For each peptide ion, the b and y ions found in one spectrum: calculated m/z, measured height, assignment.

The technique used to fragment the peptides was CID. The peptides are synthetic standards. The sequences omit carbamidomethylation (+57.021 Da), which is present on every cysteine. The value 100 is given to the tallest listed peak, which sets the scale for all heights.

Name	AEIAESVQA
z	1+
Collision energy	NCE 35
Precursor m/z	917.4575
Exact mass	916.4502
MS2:
314.171	9 b3+
317.182	1 y3+
385.208	4 b4+
404.214	3 y4+
514.251	15 b5+
533.257	7 y5+
601.283	19 b6+
604.294	8 y6+
700.351	100 b7+
717.378	10 y7+
828.410	70 b8+
846.420	1 y8+

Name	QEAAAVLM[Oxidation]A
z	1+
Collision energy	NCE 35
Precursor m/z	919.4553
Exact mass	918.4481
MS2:
258.108	1 b2+
329.146	5 b3+
350.174	34 y3+
400.183	3 b4+
449.243	15 y4+
471.220	14 b5+
520.280	18 y5+
570.288	66 b6+
591.317	17 y6+
662.354	24 y7+
683.372	69 b7+
791.397	1 y8+
830.408	100 b8+

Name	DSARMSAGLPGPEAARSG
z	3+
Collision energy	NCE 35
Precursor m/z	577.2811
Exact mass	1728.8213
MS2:
163.071	1 y2+
203.066	1 b2+
231.127	1 y5++
274.103	1 b3+
281.126	1 b5++
319.172	1 y3+
344.175	6 y7++
360.161	1 b7++
372.685	1 y8++
388.671	1 b8++
390.210	2 y4+
421.212	100 y9++
430.204	1 b4+
445.213	24 b9++
461.247	2 y5+
477.754	2 y10++
493.740	6 b10++
506.265	3 y11++
522.251	9 b11++
561.245	2 b5+
570.777	1 b12++
585.299	1 y13++
590.289	1 y6+
635.298	2 b13++
648.277	1 b6+
650.819	1 y14++
670.817	3 b14++
687.342	9 y7+
706.335	6 b15++
719.314	2 b7+
744.363	5 y8+
764.388	2 y16++
776.336	3 b8+
784.386	4 b16++
841.416	18 y9+
889.420	36 b9+
954.500	1 y10+
986.472	1 b10+
1011.522	1 y11+
1043.494	2 b11+
1082.559	1 y12+
1169.591	1 y13+
1340.626	1 b14+

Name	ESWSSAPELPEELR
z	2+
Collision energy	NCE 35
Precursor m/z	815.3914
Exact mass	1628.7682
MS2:
288.203	1 y2+
403.161	1 b3+
417.246	1 y3+
443.237	1 y7++
490.193	1 b4+
491.764	1 y8++
527.282	1 y9++
546.288	1 y4+
570.798	1 y10++
577.225	2 b5+
614.314	1 y11++
643.341	21 y5+
648.262	12 b6+
707.354	5 y12++
745.315	1 b7+
756.425	6 y6+
874.358	2 b8+
885.468	1 y7+
982.520	100 y8+
987.442	9 b9+
1053.557	10 y9+
1084.495	1 b10+
1140.589	7 y10+
1213.537	1 b11+
1227.622	4 y11+
1342.580	1 b12+
1413.701	1 y12+
1455.664	1 b13+
1500.733	1 y13+

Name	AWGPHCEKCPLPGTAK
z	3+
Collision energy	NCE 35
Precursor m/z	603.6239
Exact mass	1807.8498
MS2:
218.150	1 y2+
237.140	1 y5++
258.124	10 b2+
275.132	1 b5++
315.145	2 b3+
319.198	1 y3+
342.208	5 y7++
355.147	1 b6++
376.219	1 y4+
412.198	1 b4+
422.223	13 y8++
473.272	19 y5+
483.716	4 b8++
486.271	3 y9++
549.257	6 b5+
550.792	4 y10++
563.732	30 b9++
586.356	9 y6+
612.258	1 b10++
630.807	5 y11++
668.800	13 b11++
683.409	46 y7+
699.337	7 y12++
709.287	5 b6+
747.863	16 y13++
776.374	100 y14++
796.361	2 b14++
831.879	6 b15++
838.330	4 b7+
843.439	6 y8+
869.414	3 y15++
966.425	9 b8+
971.534	1 y9+
1100.577	1 y10+
1126.456	1 b9+
1223.508	1 b10+
1260.608	1 y11+
1336.593	1 b11+

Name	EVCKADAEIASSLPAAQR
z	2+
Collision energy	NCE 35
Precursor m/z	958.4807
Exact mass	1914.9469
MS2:
303.178	4 y2+
374.215	5 y3+
389.149	2 b3+
445.252	4 y4+
507.291	1 y10++
517.244	5 b4+
542.305	100 y5+
544.258	3 b10++
587.774	1 b11++
588.281	9 b5+
607.330	1 y12++
631.290	1 b12++
655.389	25 y6+
664.844	1 y13++
700.362	2 y14++
703.308	19 b6+
736.359	1 b14++
742.421	40 y7+
764.410	14 y15++
771.877	2 b15++
774.345	7 b7+
829.453	71 y8+
844.425	28 y16++
893.959	5 y17++
900.490	71 y9+
903.388	13 b8+
1013.574	45 y10+
1016.472	19 b9+
1087.509	16 b10+
1142.616	31 y11+
1174.541	11 b11+
1213.654	42 y12+
1261.573	4 b12+
1328.680	39 y13+
1374.657	27 b13+
1399.718	35 y14+
1471.710	2 b14+
1527.812	1 y15+
1542.747	2 b15+
1613.784	2 b16+
1687.843	1 y16+
1741.843	5 b17+

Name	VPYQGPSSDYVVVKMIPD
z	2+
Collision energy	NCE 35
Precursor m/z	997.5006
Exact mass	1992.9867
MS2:
344.182	2 y3+
360.192	2 b3+
475.222	1 y4+
488.250	2 b4+
532.296	1 y9++
545.272	2 b5+
603.317	8 y5+
633.326	2 y11++
642.325	1 b6+
676.842	1 y12++
702.385	5 y6+
725.368	2 y13++
729.357	1 b7+
760.393	5 b14++
801.454	6 y7+
816.389	3 b8+
817.908	11 y15++
825.913	58 b15++
882.455	100 b16++
899.440	3 y16++
900.522	4 y8+
930.982	45 b17++
931.416	26 b9+
947.966	13 y17++
1063.586	5 y9+
1094.479	16 b10+
1178.613	3 y10+
1193.547	35 b11+
1265.645	2 y11+
1292.616	46 b12+
1352.677	2 y12+
1391.684	44 b13+
1449.729	3 y13+
1506.751	5 y14+
1519.779	6 b14+
1634.809	1 y15+
1650.820	1 b15+
1763.904	16 b16+
1797.873	1 y16+

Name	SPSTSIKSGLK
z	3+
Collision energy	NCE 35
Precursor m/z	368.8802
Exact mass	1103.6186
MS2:
147.113	2 y1+
159.113	1 y3++
185.092	13 b2+
202.629	1 y4++
260.197	1 y2+
266.676	1 y5++
272.124	1 b3+
317.218	1 y3+
323.218	1 y6++
351.195	2 b7++
366.734	1 y7++
373.172	1 b4+
394.711	1 b8++
404.250	5 y4+
417.258	3 y8++
423.222	1 b9++
460.774	100 y9++
479.764	2 b10++
509.301	39 y10++
532.345	2 y5+
573.288	1 b6+
645.429	1 y6+
701.383	1 b7+
732.461	1 y7+
788.415	1 b8+
833.509	1 y8+
845.436	1 b9+
920.541	1 y9+

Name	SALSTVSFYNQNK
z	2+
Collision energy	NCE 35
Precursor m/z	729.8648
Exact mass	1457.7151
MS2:
261.156	3 y2+
272.160	4 b3+
359.193	3 b4+
389.214	3 y3+
407.198	1 y6++
450.714	1 y7++
460.240	3 b5+
500.248	1 y8++
503.257	30 y4+
550.772	1 y9++
559.309	19 b6+
594.288	4 y10++
646.341	6 b7+
650.830	18 y11++
666.321	33 y5+
686.349	1 y12++
793.409	4 b8+
813.389	28 y6+
900.421	100 y7+
956.472	8 b9+
999.489	23 y8+
1070.515	4 b10+
1100.537	13 y9+
1187.569	13 y10+
1198.574	7 b11+
1300.653	1 y11+
1312.617	4 b12+
1371.690	1 y12+

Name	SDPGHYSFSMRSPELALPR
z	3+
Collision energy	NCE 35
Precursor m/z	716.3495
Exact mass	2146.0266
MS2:
203.066	1 b2+
272.172	3 y2+
285.192	1 y5++
300.119	3 b3+
329.135	1 b6++
349.713	1 y6++
357.140	2 b4+
385.256	3 y3+
398.240	4 y7++
446.185	2 b8++
456.293	3 y4+
489.701	3 b9++
494.199	9 b5+
555.221	3 b10++
569.377	16 y5+
585.327	12 y10++
628.843	15 y11++
657.263	11 b6+
676.788	9 b12++
698.420	62 y6+
702.377	23 y12++
725.314	2 b13++
744.295	4 b7+
745.893	76 y13++
789.836	12 b14++
795.472	11 y7+
827.424	100 y14++
846.378	5 b15++
881.896	5 b16++
882.504	18 y8+
891.363	6 b8+
895.954	25 y15++
938.438	7 b17++
972.991	46 y17++
978.395	5 b9+
986.965	4 b18++
1030.505	5 y18++
1038.605	1 y9+
1109.436	1 b10+
1169.646	2 y10+
1256.678	1 y11+
1265.537	1 b11+

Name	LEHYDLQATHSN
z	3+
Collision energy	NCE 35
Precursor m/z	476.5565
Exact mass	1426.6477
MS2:
220.093	2 y2+
243.134	1 b2+
265.122	7 y5++
272.132	1 b4++
329.151	15 y6++
329.645	15 b5++
357.152	4 y3+
380.193	2 b3+
385.693	8 y7++
386.187	20 b6++
443.207	1 y8++
450.217	100 b7++
458.199	26 y4+
485.735	9 b8++
524.738	2 y9++
529.237	86 y5+
543.256	1 b4+
593.268	2 y10++
604.788	6 b10++
648.304	7 b11++
657.295	11 y6+
658.283	17 b5+
770.379	5 y7+
771.367	19 b6+
899.426	4 b7+
970.463	1 b8+
1071.510	1 b9+